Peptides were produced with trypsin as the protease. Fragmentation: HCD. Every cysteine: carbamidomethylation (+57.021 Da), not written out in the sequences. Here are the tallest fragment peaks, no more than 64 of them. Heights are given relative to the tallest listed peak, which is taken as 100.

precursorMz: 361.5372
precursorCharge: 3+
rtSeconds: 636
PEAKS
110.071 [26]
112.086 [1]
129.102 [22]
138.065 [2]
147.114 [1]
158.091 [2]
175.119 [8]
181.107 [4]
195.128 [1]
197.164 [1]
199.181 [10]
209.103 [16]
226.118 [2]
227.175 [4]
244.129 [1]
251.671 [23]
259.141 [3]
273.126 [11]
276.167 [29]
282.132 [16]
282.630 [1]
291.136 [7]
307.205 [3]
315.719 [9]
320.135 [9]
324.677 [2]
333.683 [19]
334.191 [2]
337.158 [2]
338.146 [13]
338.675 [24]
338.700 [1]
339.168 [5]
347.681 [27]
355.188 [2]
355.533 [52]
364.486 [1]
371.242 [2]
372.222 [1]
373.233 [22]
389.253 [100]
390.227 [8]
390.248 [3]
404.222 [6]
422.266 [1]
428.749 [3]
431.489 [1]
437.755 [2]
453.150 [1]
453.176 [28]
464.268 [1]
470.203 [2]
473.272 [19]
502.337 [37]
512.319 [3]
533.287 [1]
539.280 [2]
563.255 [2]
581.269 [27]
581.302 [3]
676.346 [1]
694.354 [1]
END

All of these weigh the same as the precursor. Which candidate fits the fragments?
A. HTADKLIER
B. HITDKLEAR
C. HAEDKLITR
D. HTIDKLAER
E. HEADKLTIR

C

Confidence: 0.99
What each peak is: y1+ = 175.12, y2+ = 276.17, y3+ = 389.25, y3++ = 195.13, y4+ = 502.34, y4++ = 251.67, y5++ = 315.72, y6++ = 373.23, y7++ = 437.76, y8++ = 473.27, b2+ = 209.10, b3+ = 338.15, b4+ = 453.18, b5+ = 581.27, b5++ = 291.14, b6+ = 694.35, b6++ = 347.68, b7++ = 404.22, y1-NH3+ = 158.09, y2-NH3+ = 259.14, y3-H2O+ = 371.24, y3-NH3+ = 372.22, y5-NH3++ = 307.21, y7-H2O++ = 428.75, y8-H2O++ = 464.27, b3-H2O+ = 320.14, b5-H2O+ = 563.26, b5-H2O++ = 282.13, b6-H2O+ = 676.35, b6-H2O++ = 338.68, b6-NH3++ = 339.17, a2+ = 181.11, precursor-H2O+++ = 355.53, LI-CO internal = 199.18, LI internal = 227.18, DK internal = 244.13, imm H = 110.07, imm R-NH3 = 112.09